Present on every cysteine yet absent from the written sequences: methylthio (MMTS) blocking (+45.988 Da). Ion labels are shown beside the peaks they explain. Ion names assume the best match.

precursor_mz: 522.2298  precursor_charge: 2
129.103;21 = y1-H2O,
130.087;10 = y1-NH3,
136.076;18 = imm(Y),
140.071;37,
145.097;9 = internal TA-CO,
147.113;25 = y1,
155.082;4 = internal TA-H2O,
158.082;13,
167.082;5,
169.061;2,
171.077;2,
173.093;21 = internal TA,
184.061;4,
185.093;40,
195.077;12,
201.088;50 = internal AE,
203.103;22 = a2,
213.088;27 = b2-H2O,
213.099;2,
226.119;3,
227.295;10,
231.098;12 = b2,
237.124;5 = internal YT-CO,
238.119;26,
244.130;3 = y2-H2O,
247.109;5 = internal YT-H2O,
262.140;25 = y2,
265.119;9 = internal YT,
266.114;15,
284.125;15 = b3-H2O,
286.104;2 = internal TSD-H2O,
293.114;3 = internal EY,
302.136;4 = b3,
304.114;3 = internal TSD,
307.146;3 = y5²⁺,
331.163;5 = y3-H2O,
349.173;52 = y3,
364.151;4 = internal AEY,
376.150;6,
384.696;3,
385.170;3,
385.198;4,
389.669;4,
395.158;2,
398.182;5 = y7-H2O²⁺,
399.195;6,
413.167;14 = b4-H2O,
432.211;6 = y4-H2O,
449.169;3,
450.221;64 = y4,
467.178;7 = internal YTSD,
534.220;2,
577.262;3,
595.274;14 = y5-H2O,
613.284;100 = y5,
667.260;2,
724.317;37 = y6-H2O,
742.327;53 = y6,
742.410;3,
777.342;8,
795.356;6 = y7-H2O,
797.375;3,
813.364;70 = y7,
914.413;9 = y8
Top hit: ETAEYTSDK
Assignment confidence: firm
Molecular formula: C43H66N10O20
Calculated monoisotopic mass: 1042.4455 Da
Bond coverage: 8 of 8

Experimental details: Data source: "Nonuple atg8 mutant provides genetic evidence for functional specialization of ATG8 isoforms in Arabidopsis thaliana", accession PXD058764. The analysed material came from Arabidopsis thaliana. Experimental condition: strain: Col-0; material: seedlings, 7-day-old; extract: streptavidin pull-down of biotinylated proteins, on-bead trypsin digest. The proteins underwent trypsin digestion. Instrument: Orbitrap Exploris 480; fragmentation: HCD.